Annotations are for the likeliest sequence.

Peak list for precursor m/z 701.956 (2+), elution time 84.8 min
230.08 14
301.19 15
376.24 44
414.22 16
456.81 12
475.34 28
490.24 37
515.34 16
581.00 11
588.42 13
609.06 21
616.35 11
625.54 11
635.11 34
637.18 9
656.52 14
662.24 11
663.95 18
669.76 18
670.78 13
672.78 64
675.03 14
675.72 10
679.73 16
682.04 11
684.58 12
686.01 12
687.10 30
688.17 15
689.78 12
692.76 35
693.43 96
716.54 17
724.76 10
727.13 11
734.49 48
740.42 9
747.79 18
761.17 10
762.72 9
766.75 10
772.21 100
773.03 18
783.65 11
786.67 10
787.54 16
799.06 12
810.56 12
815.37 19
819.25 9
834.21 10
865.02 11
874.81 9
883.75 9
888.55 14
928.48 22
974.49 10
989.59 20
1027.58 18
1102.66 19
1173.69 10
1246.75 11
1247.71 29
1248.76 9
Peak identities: 301.19 (b1); 376.24 (y1); 414.22 (b2); 475.34 (y2); 515.34 (b3); 588.42 (y3); 616.35 (b4); 692.76 (prec-H2O^2+); 716.54 (y4); 787.54 (y5); 815.37 (b6); 888.55 (y6); 928.48 (b7); 989.59 (y7); 1027.58 (b8); 1102.66 (y8)
Best hit: [TMT6plex]-ALTTAQIVK[TMT6plex]
Estimated confidence: 0.99
Mods: a TMT 6/10/11-plex tag on the N-terminus and a TMT 6/10/11-plex tag on K9
Molecular formula: C58[13C]8H117N13[15N]2O17
Monoisotopic mass: 1401.8961 Da
Intensity explained: 26%
Bonds covered: 8 of 8
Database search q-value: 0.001
From protein: Unconventional myosin-Va (MYO5A, Q9Y4I1)
Protein's organism: Homo sapiens
Neutral mass: 1401.897 Da

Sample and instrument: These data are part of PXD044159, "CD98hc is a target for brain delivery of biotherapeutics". The specimen is from Homo sapiens. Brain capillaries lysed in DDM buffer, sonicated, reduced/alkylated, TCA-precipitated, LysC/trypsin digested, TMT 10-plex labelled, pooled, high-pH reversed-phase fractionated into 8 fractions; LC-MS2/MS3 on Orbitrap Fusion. Enzyme: trypsin. Mass spectrometer: Orbitrap Fusion. Fragmentation method: CID. Fragments were measured at unit resolution, so match them within 0.5 m/z.